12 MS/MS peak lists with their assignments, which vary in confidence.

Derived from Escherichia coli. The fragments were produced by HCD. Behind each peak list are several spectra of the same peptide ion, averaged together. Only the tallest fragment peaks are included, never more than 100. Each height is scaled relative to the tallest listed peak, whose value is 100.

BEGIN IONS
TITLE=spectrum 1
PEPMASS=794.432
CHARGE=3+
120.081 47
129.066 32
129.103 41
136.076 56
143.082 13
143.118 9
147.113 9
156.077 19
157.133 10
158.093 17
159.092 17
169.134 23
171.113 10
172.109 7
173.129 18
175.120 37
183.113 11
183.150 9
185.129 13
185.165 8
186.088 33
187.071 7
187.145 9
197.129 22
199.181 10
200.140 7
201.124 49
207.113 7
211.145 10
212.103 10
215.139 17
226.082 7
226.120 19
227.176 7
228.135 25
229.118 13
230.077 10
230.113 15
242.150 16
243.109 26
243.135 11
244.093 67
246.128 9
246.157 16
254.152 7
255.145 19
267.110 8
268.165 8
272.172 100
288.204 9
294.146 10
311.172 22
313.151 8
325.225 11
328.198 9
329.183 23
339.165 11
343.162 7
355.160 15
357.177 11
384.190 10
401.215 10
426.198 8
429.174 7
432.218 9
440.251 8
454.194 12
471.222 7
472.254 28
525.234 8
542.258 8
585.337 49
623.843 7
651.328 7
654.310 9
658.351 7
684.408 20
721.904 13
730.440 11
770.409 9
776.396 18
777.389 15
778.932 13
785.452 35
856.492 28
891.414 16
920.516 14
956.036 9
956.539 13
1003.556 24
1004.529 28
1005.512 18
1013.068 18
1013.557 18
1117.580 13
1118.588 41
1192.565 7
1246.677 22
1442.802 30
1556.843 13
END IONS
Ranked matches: {"GADINAGIINPVKDFATVIAEPR": 0.99}
PTMs: none
Chemical formula: C106H173N29O33
Calculated mass: 2380.2751 Da
Matched intensity: 69%
Residues whose order the peaks leave open: G1-A2, G7-I9, P11-V12
Fragment matches: 175.120 [y1] | 272.172 [y2] | 401.215 [y3] | 472.254 [y4] | 585.337 [y5] | 684.408 [y6] | 785.452 [y7] | 856.492 [y8] | 1003.556 [y9] | 1118.588 [y10] | 1246.677 [y11] | 623.843 [y11(2+)] | 1442.802 [y13] | 721.904 [y13(2+)] | 1556.843 [y14] | 778.932 [y14(2+)] | 920.516 [y17(2+)] | 956.036 [y18(2+)] | 1013.068 [y19(2+)] | 129.066 [b2] | 244.093 [b3] | 357.177 [b4] | 471.222 [b5] | 542.258 [b6] | 158.093 [y1-NH3] | 255.145 [y2-NH3] | 384.190 [y3-NH3] | 770.409 [y14-NH3(2+)] | 226.082 [b3-H2O] | 339.165 [b4-H2O] | 454.194 [b5-NH3] | 525.234 [b6-NH3] | 329.183 [a4] | 143.118 [internal-GI-CO] | 157.133 [internal-IA-CO] | 169.134 [internal-PV-CO] | 171.113 [internal-GI] | 173.129 [internal-TV-CO] | 183.113 [internal-TV-H2O] | 185.129 [internal-IA] | 186.088 [internal-NA] | 187.071 [internal-AD] | 197.129 [internal-PV] | 199.181 [internal-II-CO] | 200.140 [internal-IN-CO] | 201.124 [internal-TV] | 212.103 [internal-NP] | 227.176 [internal-II] | 228.135 [internal-IN] | 229.118 [internal-DI] | 242.150 [internal-AGI] | 243.109 [internal-NAG] | 311.172 [internal-NPV] | 325.225 [internal-PVK] | 343.162 [internal-DIN] | 440.251 [internal-PVKD] | 658.351 [internal-PVKDFA] | 120.081 [Imm-F] | 956.539 [y18(2+) isotope] | 1013.557 [y19(2+) isotope]

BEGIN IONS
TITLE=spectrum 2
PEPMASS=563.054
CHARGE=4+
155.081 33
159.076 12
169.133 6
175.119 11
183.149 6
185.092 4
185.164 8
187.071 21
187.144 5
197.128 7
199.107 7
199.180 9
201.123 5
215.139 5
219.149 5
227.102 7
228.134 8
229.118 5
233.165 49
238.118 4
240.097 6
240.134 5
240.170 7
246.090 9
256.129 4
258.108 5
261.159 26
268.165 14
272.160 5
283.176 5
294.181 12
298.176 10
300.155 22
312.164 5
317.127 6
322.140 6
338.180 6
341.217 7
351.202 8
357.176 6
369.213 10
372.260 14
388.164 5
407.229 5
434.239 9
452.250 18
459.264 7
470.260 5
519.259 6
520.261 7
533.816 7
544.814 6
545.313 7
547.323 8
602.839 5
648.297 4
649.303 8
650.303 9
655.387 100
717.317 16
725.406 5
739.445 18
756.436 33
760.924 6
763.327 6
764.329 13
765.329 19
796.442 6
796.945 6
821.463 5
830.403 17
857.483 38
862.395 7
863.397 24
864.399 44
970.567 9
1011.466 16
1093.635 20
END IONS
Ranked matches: {"GEILGGMAAVEQPEKPAAQPKK": 0.90}
PTMs: none
Chemical formula: C98H165N27O31S
Calculated mass: 2248.1886 Da
Matched intensity: 18%
Protein: Small ribosomal subunit protein uS3 (rpsC, P0A7V3)
Location: 205-226
Residues whose order the peaks leave open: G1-E2, L4-G5, G6-M7, V10-Q12, P13-K15, P16-Q19, P20-K22
Fragment matches: 372.260 [y3] | 739.445 [y7] | 1093.635 [y10] | 547.323 [y10(2+)] | 725.406 [y13(2+)] | 760.924 [y14(2+)] | 796.442 [y15(2+)] | 187.071 [b2] | 300.155 [b3] | 470.260 [b5] | 602.839 [y11-NH3(2+)] | 452.250 [b5-H2O] | 159.076 [a2] | 272.160 [a3] | 796.945 [y15(2+) isotope]

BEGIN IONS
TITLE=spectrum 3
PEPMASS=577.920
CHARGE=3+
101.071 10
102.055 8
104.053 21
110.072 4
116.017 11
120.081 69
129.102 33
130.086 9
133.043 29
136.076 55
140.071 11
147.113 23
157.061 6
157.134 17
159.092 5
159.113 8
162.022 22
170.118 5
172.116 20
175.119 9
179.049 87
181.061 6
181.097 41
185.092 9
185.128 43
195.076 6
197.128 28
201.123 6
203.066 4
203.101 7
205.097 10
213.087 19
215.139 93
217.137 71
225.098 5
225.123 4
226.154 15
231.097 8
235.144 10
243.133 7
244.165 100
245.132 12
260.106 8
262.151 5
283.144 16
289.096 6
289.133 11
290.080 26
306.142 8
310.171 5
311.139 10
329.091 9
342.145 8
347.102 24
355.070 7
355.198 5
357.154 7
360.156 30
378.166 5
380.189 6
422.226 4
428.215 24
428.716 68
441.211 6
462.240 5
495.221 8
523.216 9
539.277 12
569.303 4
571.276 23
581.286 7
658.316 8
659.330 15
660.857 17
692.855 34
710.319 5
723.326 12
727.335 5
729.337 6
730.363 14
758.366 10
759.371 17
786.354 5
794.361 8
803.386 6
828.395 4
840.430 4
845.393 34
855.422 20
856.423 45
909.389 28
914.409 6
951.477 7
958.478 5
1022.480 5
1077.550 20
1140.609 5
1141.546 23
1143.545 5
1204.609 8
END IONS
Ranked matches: {"ETFYVC(cam)KPSQGAGQC(cam)": 0.60}
Fragment matches: 179.049 [y1] | 231.097 [b2] | 378.166 [b3] | 289.096 [y2-H2O] | 290.080 [y2-NH3] | 347.102 [y3-NH3] | 914.409 [y9-H2O] | 213.087 [b2-H2O] | 360.156 [b3-H2O] | 523.216 [b4-H2O] | 102.055 [a1] | 203.101 [a2] | 441.211 [internal-PSQGA] | 101.071 [Imm-Q] | 120.081 [Imm-F] | 133.043 [Imm-C(cam)] | 136.076 [Imm-Y]

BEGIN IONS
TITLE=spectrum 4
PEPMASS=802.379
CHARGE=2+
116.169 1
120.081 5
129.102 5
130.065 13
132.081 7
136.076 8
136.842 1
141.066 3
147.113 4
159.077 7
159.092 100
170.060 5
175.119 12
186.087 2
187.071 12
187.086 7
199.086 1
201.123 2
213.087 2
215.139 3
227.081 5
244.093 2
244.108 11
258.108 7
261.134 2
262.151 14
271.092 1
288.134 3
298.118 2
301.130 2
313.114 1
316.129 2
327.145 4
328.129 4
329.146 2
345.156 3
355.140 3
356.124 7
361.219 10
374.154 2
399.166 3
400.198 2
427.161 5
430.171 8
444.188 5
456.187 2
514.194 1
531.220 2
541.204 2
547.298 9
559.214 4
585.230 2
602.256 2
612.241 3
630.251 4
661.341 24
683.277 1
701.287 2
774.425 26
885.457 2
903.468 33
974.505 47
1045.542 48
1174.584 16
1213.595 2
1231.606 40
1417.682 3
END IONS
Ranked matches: {"GEWGEAAEINWVSR": 0.99}
PTMs: none
Chemical formula: C71H102N20O23
Calculated mass: 1602.7427 Da
Matched intensity: 81%
Residues whose order the peaks leave open: G1-E2
Fragment matches: 175.119 [y1] | 262.151 [y2] | 361.219 [y3] | 547.298 [y4] | 661.341 [y5] | 774.425 [y6] | 903.468 [y7] | 974.505 [y8] | 1045.542 [y9] | 1174.584 [y10] | 1231.606 [y11] | 1417.682 [y12] | 187.071 [b2] | 430.171 [b4] | 559.214 [b5] | 630.251 [b6] | 701.287 [b7] | 885.457 [y7-H2O] | 1213.595 [y11-H2O] | 355.140 [b3-H2O] | 541.204 [b5-H2O] | 612.241 [b6-H2O] | 683.277 [b7-H2O] | 159.077 [a2] | 345.156 [a3] | 531.220 [a5] | 602.256 [a6] | 244.108 [internal-WG] | 258.108 [internal-GEA] | 288.134 [internal-EW-CO] | 298.118 [internal-EW-H2O] | 301.130 [internal-NW] | 316.129 [internal-EW] | 329.146 [internal-GEAA] | 400.198 [internal-NWV] | 444.188 [internal-WGEA] | 159.092 [Imm-W]

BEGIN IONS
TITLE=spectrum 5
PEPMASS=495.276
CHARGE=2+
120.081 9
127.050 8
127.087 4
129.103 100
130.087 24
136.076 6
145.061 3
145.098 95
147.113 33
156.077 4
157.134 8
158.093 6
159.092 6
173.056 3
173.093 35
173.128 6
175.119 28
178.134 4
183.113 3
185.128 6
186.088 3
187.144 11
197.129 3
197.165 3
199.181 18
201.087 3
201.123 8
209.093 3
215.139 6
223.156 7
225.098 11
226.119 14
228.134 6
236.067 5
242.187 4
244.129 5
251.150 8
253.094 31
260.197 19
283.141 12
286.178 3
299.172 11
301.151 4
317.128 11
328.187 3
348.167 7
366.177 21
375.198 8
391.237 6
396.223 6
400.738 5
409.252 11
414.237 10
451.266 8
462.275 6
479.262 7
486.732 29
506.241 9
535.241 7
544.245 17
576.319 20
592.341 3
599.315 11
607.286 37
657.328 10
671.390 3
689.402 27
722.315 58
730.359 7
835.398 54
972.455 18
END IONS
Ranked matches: {"GDKINAMLK": 0.99}
PTMs: none
Chemical formula: C42H76N12O13S
Calculated mass: 988.5376 Da
Matched intensity: 33%
Protein: DNA-directed RNA polymerase subunit beta (rpoB, P0A8V2)
Location: 1125-1133
Residues whose order the peaks leave open: G1-D2
Fragment matches: 147.113 [y1] | 260.197 [y2] | 391.237 [y3] | 462.275 [y4] | 576.319 [y5] | 689.402 [y6] | 409.252 [y7(2+)] | 173.056 [b2] | 301.151 [b3] | 414.237 [b4] | 599.315 [b6] | 730.359 [b7] | 129.103 [y1-H2O] | 130.087 [y1-NH3] | 242.187 [y2-H2O] | 400.738 [y7-NH3(2+)] | 283.141 [b3-H2O] | 396.223 [b4-H2O] | 145.061 [a2] | 299.172 [internal-INA] | 317.128 [internal-NAM]

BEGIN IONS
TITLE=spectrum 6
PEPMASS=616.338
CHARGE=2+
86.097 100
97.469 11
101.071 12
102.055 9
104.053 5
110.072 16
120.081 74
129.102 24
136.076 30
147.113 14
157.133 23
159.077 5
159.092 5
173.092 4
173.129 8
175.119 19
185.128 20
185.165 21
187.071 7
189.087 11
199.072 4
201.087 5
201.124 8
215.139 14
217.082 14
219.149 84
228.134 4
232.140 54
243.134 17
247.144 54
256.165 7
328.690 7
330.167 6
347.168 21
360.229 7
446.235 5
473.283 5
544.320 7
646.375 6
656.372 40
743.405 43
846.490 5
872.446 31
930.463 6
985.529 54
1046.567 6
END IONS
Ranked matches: {"FVLESPLVN(deam)GR": 0.99}
PTMs: deamidation on N9
Chemical formula: C56H90N14O17
Calculated mass: 1230.6608 Da
Matched intensity: 72%
Protein: Inner membrane protein YbbJ (ybbJ, P0AAS3)
Location: 101-111
Residues whose order the peaks leave open: F1-V2, P6-L7
Fragment matches: 175.119 [y1] | 232.140 [y2] | 347.168 [y3] | 446.235 [y4] | 656.372 [y6] | 328.690 [y6(2+)] | 743.405 [y7] | 872.446 [y8] | 985.529 [y9] | 247.144 [b2] | 360.229 [b3] | 219.149 [a2] | 189.087 [internal-ES-CO] | 199.072 [internal-ES-H2O] | 215.139 [internal-LE-CO] | 217.082 [internal-ES] | 243.134 [internal-LE] | 330.167 [internal-LES] | 86.097 [Imm-L/I] | 102.055 [Imm-E] | 120.081 [Imm-F]

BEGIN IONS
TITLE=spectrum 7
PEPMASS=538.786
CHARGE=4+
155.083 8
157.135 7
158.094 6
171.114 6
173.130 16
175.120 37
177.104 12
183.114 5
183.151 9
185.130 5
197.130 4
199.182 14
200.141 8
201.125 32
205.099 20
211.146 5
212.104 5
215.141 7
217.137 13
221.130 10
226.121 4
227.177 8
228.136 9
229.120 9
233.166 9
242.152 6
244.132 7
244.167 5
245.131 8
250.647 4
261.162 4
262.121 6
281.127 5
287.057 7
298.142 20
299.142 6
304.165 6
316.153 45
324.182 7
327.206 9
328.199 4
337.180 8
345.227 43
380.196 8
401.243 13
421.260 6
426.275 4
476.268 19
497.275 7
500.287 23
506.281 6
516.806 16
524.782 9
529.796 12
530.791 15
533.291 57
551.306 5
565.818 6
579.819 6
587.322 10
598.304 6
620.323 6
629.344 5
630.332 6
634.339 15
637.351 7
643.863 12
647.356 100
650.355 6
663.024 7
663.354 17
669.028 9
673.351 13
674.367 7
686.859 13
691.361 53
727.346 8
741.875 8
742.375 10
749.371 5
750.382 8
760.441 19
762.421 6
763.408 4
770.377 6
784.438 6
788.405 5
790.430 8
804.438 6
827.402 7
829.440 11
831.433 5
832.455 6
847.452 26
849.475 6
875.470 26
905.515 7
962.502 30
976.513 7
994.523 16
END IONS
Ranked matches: {"FGGPSVKDEKLFGVGTGMGLR": 0.99}
PTMs: none
Chemical formula: C96H154N26O28S
Calculated mass: 2151.1147 Da
Matched intensity: 32%
Protein: Histidine-binding periplasmic protein (hisJ, P0AEU0)
Location: 202-222
Residues whose order the peaks leave open: P4-V6, K7-D8, E9-L11, G19-L20
Fragment matches: 175.120 [y1] | 345.227 [y3] | 476.268 [y4] | 533.291 [y5] | 634.339 [y6] | 691.361 [y7] | 790.430 [y8] | 847.452 [y9] | 994.523 [y10] | 804.438 [y15(2+)] | 669.028 [y20(3+)] | 205.099 [b2] | 262.121 [b3] | 788.405 [b8] | 579.819 [b11(2+)] | 158.094 [y1-NH3] | 328.199 [y3-NH3] | 829.440 [y9-H2O] | 976.513 [y10-H2O] | 674.367 [y13-NH3(2+)] | 177.104 [a2] | 212.104 [internal-GGP] | 299.142 [internal-GGPS] | 304.165 [internal-FGV]

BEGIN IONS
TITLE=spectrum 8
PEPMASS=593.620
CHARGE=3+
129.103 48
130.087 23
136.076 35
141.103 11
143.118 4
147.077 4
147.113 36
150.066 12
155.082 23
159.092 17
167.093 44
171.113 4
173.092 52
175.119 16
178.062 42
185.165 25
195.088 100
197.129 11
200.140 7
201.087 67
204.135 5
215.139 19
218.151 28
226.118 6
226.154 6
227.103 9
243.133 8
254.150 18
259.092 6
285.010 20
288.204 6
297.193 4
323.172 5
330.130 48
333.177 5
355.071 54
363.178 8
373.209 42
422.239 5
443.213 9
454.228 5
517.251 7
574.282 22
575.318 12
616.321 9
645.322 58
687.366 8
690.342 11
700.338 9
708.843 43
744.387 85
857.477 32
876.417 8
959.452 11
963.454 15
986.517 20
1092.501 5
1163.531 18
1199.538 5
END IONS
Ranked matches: {"GHPAPGVAESWDNKDAK": 0.99}
PTMs: none
Chemical formula: C77H115N23O26
Calculated mass: 1777.8384 Da
Matched intensity: 52%
Protein: Periplasmic oligopeptide-binding protein OppA (oppA, P23843)
Location: 80-96
Residues whose order the peaks leave open: G1-H2, P3-A4, P5-G6, N13-K14
Fragment matches: 147.113 [y1] | 218.151 [y2] | 333.177 [y3] | 167.093 [y3(2+)] | 575.318 [y5] | 690.342 [y6] | 876.417 [y7] | 963.454 [y8] | 1092.501 [y9] | 1163.531 [y10] | 708.843 [y13(2+)] | 195.088 [b2] | 363.178 [b4] | 517.251 [b6] | 616.321 [b7] | 687.366 [b8] | 129.103 [y1-H2O] | 130.087 [y1-NH3] | 200.140 [y2-H2O] | 700.338 [y13-NH3(2+)] | 443.213 [b10-H2O(2+)] | 143.118 [internal-VA-CO] | 155.082 [internal-PG] | 171.113 [internal-VA] | 173.092 [internal-AE-CO] | 201.087 [internal-AE] | 226.118 [internal-APG] | 254.150 [internal-PGV] | 323.172 [internal-PAPG] | 422.239 [internal-PAPGV] | 454.228 [internal-PGVAE] | 159.092 [Imm-W]

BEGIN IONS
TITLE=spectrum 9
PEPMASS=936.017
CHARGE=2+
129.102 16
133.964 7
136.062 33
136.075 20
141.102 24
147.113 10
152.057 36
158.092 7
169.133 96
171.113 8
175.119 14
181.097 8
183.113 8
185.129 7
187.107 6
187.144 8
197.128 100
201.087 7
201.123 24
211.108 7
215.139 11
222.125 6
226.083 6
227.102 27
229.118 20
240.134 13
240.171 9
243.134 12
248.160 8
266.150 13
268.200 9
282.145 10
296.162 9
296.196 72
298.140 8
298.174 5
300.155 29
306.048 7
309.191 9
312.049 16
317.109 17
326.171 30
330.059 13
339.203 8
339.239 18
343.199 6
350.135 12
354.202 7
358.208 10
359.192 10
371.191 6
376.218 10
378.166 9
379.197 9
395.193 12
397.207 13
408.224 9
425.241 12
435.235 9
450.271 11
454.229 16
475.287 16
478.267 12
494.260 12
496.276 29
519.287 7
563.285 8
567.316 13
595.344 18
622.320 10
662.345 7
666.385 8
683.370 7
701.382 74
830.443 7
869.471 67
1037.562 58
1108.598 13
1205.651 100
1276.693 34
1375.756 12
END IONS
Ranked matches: {"EVAPVVAPAPAPAPEVQTK": 0.99}
PTMs: none
Chemical formula: C85H139N21O26
Calculated mass: 1870.0200 Da
Matched intensity: 71%
Residues whose order the peaks leave open: E1-V2, P10-A11, P12-A13, P14-E15
Fragment matches: 147.113 [y1] | 248.160 [y2] | 376.218 [y3] | 475.287 [y4] | 701.382 [y6] | 869.471 [y8] | 1037.562 [y10] | 519.287 [y10(2+)] | 1108.598 [y11] | 1205.651 [y12] | 1276.693 [y13] | 1375.756 [y14] | 229.118 [b2] | 300.155 [b3] | 397.207 [b4] | 496.276 [b5] | 595.344 [b6] | 666.385 [b7] | 129.102 [y1-H2O] | 358.208 [y3-H2O] | 359.192 [y3-NH3] | 683.370 [y6-H2O] | 211.108 [b2-H2O] | 282.145 [b3-H2O] | 379.197 [b4-H2O] | 478.267 [b5-H2O] | 201.123 [a2] | 169.133 [internal-PV-CO] | 171.113 [internal-VA] | 197.128 [internal-PV] | 227.102 [internal-PE] | 240.134 [internal-APA] | 266.150 [internal-PAP] | 296.196 [internal-PVV] | 298.140 [internal-APE] | 326.171 [internal-PEV] | 339.203 [internal-VAPA] | 395.193 [internal-PAPE] | 454.229 [internal-PEVQ] | 494.260 [internal-PAPEV] | 563.285 [internal-PAPAPE] | 622.320 [internal-PAPEVQ]

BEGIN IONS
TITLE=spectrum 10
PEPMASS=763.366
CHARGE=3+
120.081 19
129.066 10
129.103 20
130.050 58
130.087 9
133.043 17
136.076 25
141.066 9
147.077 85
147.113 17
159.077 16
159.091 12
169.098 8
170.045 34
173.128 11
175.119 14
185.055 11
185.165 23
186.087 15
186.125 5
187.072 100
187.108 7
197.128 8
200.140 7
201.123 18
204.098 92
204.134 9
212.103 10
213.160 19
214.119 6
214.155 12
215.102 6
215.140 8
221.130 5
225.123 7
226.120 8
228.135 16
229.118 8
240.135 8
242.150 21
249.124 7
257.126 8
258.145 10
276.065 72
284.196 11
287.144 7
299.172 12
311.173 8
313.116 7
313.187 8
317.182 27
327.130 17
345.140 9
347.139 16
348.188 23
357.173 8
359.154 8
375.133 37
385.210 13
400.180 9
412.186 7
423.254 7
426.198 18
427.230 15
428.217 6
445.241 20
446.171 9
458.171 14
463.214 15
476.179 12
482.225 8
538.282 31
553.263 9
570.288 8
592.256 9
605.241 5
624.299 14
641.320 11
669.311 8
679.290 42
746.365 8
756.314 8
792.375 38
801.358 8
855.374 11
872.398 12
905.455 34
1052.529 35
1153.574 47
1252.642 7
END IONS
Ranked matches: {"GEVVNAAC(cam)AVDAGSVDQTVQLGQ": 0.90}
PTMs: carbamidomethylation on C8
Chemical formula: C93H154N28O37S
Calculated mass: 2287.0750 Da
Matched intensity: 41%
Protein: Type-1 fimbrial protein, A chain (fimA, P04128)
Location: 37-59
Residues whose order the peaks leave open: G1-E2, N5-A6, V10-V19
Fragment matches: 147.077 [y1] | 204.098 [y2] | 317.182 [y3] | 445.241 [y4] | 187.072 [b2] | 385.210 [b4] | 570.288 [b6] | 641.320 [b7] | 801.358 [b8] | 872.398 [b9] | 129.066 [y1-H2O] | 130.050 [y1-NH3] | 186.087 [y2-H2O] | 299.172 [y3-H2O] | 427.230 [y4-H2O] | 428.217 [y4-NH3] | 482.225 [b5-NH3] | 553.263 [b6-NH3] | 624.299 [b7-NH3] | 855.374 [b9-NH3] | 159.077 [a2] | 258.145 [a3] | 257.126 [internal-NAA] | 313.187 [internal-VVN] | 327.130 [internal-DQT-H2O] | 345.140 [internal-DQT] | 357.173 [internal-AVDA] | 359.154 [internal-GSVD] | 446.171 [internal-C(cam)AVD] | 133.043 [Imm-C(cam)]

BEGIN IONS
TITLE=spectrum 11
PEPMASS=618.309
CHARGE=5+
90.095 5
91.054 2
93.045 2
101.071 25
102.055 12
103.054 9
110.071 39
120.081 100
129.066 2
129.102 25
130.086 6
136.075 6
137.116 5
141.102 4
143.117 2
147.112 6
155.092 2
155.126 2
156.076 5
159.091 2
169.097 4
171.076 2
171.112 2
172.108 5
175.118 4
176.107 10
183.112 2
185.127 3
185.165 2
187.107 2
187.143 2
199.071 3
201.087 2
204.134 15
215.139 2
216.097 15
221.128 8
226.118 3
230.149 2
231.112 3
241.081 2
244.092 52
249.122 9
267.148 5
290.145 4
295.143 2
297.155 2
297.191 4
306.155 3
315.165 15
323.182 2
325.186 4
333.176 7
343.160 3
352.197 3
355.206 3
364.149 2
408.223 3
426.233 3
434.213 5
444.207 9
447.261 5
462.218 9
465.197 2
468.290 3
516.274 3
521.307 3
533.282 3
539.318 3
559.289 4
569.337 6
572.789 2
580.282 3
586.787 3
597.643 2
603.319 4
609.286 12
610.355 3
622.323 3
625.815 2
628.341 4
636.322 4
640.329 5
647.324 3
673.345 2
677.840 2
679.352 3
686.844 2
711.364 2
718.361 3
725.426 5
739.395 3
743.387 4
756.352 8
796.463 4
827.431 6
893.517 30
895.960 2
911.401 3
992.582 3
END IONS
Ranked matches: {"FTDTKGKEQHVTIPAHQVNAEFFEEGK": 0.99}
PTMs: none
Chemical formula: C138H207N37O44
Calculated mass: 3086.5098 Da
Matched intensity: 58%
Protein: Glutamine synthetase (glnA, P0A9C5)
Location: 22-48
Residues whose order the peaks leave open: F1-T2, K5-H10, P14-A15, A20-E21
Fragment matches: 147.112 [y1] | 204.134 [y2] | 333.176 [y3] | 462.218 [y4] | 609.286 [y5] | 756.352 [y6] | 249.122 [b2] | 364.149 [b3] | 465.197 [b4] | 586.787 [b10(2+)] | 636.322 [b11(2+)] | 686.844 [b12(2+)] | 743.387 [b13(2+)] | 827.431 [b15(2+)] | 895.960 [b16(2+)] | 597.643 [b16(3+)] | 640.329 [b17(3+)] | 673.345 [b18(3+)] | 711.364 [b19(3+)] | 129.102 [y1-H2O] | 130.086 [y1-NH3] | 187.107 [y2-NH3] | 315.165 [y3-H2O] | 444.207 [y4-H2O] | 231.112 [b2-H2O] | 677.840 [b12-H2O(2+)] | 221.128 [a2] | 141.102 [internal-PA-CO] | 169.097 [internal-PA] | 187.143 [internal-TI-CO] | 201.087 [internal-AE] | 215.139 [internal-TI] | 230.149 [internal-TK] | 267.148 [internal-FF-CO] | 295.143 [internal-FF] | 306.155 [internal-PAH] | 434.213 [internal-PAHQ] | 533.282 [internal-PAHQV] | 647.324 [internal-PAHQVN] | 101.071 [Imm-Q] | 102.055 [Imm-E] | 110.071 [Imm-H] | 120.081 [Imm-F]

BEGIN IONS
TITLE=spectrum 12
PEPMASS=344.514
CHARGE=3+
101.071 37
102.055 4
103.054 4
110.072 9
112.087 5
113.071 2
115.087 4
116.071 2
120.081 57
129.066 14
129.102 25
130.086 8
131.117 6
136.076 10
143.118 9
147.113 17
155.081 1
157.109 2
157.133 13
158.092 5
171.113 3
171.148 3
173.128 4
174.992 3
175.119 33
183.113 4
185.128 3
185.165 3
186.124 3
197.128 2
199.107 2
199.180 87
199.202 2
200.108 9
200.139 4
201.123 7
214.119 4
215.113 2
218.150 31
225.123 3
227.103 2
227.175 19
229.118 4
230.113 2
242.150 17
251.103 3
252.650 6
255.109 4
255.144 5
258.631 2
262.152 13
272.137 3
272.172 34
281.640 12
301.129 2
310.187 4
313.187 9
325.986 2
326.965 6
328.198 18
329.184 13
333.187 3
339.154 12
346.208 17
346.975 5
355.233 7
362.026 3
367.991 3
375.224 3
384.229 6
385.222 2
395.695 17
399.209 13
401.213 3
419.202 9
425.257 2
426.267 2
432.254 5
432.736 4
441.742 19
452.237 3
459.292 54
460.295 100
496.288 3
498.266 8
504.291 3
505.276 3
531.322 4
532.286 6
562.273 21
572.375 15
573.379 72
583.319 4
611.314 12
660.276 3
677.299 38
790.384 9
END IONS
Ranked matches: {"GALLDYHSR": 0.99}
PTMs: none
Chemical formula: C45H70N14O14
Calculated mass: 1030.5196 Da
Matched intensity: 26%
Protein: Uncharacterized protein YbgA (ybgA, P24252)
Location: 31-39
Residues whose order the peaks leave open: G1-A2
Fragment matches: 175.119 [y1] | 262.152 [y2] | 399.209 [y3] | 200.108 [y3(2+)] | 562.273 [y4] | 281.640 [y4(2+)] | 677.299 [y5] | 339.154 [y5(2+)] | 790.384 [y6] | 395.695 [y6(2+)] | 452.237 [y7(2+)] | 129.066 [b2] | 242.150 [b3] | 355.233 [b4] | 157.109 [y1-H2O] | 158.092 [y1-NH3] | 660.276 [y5-NH3] | 101.071 [a2] | 110.072 [Imm-H] | 112.087 [Imm-R-NH3] | 136.076 [Imm-Y]